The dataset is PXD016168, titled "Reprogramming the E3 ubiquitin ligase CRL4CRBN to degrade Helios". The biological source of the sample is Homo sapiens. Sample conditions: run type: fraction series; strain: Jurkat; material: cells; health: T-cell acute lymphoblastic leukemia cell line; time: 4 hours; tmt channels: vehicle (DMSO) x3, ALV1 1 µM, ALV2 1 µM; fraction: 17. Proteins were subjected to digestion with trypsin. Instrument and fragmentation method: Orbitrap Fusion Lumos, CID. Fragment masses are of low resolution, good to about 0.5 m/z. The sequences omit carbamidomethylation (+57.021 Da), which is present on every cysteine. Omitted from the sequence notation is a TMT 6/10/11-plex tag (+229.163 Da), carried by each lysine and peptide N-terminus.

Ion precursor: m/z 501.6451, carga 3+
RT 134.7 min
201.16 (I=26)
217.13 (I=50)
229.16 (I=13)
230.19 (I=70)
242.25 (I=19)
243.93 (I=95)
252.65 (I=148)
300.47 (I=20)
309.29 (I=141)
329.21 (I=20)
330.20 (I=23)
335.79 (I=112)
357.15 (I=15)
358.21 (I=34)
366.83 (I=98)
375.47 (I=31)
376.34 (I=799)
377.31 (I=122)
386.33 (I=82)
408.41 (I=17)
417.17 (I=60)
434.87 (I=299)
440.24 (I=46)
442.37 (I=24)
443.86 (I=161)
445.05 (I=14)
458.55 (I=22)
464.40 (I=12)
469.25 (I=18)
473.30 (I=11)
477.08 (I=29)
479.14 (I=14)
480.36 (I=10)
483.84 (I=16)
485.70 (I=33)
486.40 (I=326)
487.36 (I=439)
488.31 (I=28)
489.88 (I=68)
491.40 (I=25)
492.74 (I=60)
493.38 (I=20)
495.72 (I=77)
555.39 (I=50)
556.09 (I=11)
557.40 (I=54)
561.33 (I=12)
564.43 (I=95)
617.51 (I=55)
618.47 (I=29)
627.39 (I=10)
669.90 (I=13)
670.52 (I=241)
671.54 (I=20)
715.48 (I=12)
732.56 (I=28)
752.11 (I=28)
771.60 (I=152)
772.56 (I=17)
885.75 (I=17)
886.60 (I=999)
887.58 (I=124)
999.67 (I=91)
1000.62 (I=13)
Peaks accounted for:
  376.34 y1
  252.65 y2^2+
  617.51 y3
  309.29 y3^2+
  732.56 y4
  366.83 y4^2+
  442.37 b2
  557.40 b3
  670.52 b4
  335.79 b4^2+
  771.60 b5
  386.33 b5^2+
  886.60 b6
  443.86 b6^2+
  999.67 b7
  564.43 b8^2+
  486.40 y2-H2O
  487.36 y2-NH3
  434.87 b6-H2O^2+
  491.40 b7-H2O^2+
  555.39 b8-H2O^2+
  377.31 y1 iso1
  488.31 y2-NH3 iso1
  618.47 y3 iso1
  671.54 b4 iso1
  772.56 b5 iso1
  887.58 b6 iso1
  1000.62 b7 iso1
Plausible peptides: {"LVDITDIQK": "very high, 99%"}
Modified residues: only the fixed ones | Chemical formula: C62[13C]8H121N13[15N]2O20 | Theoretical neutral mass: 1501.9121 Da | Precursor error: +0.9 ppm | Matched intensity: 82% | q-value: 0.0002 | Organism: Homo sapiens | Measured neutral mass: 1501.913 Da | Residues the ladder does not order: L1-V2